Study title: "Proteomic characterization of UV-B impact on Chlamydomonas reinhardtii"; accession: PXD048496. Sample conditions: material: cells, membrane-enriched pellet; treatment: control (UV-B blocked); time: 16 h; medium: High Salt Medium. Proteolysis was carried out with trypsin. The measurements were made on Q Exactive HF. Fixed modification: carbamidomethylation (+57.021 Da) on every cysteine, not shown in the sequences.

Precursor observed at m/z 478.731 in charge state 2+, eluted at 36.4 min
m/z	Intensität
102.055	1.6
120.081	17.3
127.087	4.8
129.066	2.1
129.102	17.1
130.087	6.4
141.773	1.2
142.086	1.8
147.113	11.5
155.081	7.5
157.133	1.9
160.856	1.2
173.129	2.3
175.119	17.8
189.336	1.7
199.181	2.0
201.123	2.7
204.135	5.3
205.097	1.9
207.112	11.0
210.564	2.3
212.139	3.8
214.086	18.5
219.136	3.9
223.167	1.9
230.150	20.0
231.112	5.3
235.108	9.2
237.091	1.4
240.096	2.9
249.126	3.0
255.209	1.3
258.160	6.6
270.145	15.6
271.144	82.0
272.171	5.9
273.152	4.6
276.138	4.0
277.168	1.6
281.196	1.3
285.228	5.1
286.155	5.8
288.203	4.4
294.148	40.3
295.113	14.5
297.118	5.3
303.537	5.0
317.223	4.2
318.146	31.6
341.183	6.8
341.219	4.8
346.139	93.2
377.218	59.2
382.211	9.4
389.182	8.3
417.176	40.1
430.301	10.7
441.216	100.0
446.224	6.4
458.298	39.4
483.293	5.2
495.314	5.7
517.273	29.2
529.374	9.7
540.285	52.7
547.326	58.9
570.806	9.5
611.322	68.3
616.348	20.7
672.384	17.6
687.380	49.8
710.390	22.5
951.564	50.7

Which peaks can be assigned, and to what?
y1 147.113, y2 294.148, y3 441.216, y4 540.285, y5 611.322, b3 346.139, b4 417.176, y1-H2O 129.102, y1-NH3 130.087, y2-CH4SO 230.150, y2-H2O 276.138, y3-CH4SO 377.218, y5-CH4SO 547.326, y6-CH4SO 710.390, a2 155.081, a3 318.146, a4 389.182, imm F 120.081

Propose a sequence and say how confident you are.
[Gln->pyro-Glu]-QAYAVFM[Oxidation]K
Chance of being right: 0.99
Alternative assignments: n/a

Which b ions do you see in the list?
b3 and b4.